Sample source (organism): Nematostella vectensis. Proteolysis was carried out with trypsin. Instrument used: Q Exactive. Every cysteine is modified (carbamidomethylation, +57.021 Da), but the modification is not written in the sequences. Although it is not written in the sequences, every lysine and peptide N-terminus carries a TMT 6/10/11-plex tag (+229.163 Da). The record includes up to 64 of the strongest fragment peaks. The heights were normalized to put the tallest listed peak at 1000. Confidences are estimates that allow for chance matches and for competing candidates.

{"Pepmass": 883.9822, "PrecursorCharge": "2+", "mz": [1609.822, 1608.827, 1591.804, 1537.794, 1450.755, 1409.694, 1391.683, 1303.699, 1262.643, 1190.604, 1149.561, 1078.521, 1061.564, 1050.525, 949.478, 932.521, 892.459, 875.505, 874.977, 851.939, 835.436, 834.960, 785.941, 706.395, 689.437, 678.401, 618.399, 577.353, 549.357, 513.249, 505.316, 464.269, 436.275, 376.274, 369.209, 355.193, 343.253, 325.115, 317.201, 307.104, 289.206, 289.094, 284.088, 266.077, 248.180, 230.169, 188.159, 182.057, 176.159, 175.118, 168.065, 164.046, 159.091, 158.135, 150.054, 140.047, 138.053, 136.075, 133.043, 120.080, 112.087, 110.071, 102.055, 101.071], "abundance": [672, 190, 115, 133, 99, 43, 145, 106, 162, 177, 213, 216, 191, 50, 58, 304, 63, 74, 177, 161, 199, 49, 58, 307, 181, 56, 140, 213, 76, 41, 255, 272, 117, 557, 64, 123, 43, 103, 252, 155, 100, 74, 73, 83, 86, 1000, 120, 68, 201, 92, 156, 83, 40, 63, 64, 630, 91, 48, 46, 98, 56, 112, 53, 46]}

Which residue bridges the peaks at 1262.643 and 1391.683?
The gap equals 129.040 and corresponds to glutamate (E), which has a residue mass of 129.043.

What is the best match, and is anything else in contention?
SFLEEGGEALEK
Probability: 99%
Lower-ranked matches: -

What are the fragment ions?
{"102.055": "imm(E)", "120.080": "imm(F)", "230.169": "intact tag", "289.206": "a_1+", "317.201": "b_1+", "376.274": "y_1+", "436.275": "a_2+", "464.269": "b_2+", "505.316": "y_2+", "549.357": "a_3+", "577.353": "b_3+", "618.399": "y_3+", "678.401": "a_4+", "689.437": "y_4+", "706.395": "b_4+", "835.436": "b_5+", "874.977": "prec-H2O++", "875.505": "y_6+", "892.459": "b_6+", "932.521": "y_7+", "949.478": "b_7+", "1050.525": "a_8+", "1061.564": "y_8+", "1078.521": "b_8+", "1149.561": "b_9+", "1190.604": "y_9+", "1262.643": "b_10+", "1303.699": "y_10+", "1391.683": "b_11+", "1450.755": "y_11+"}

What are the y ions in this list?
y1, y2, y3, y4, y6, y7, y8, y9, y10 and y11.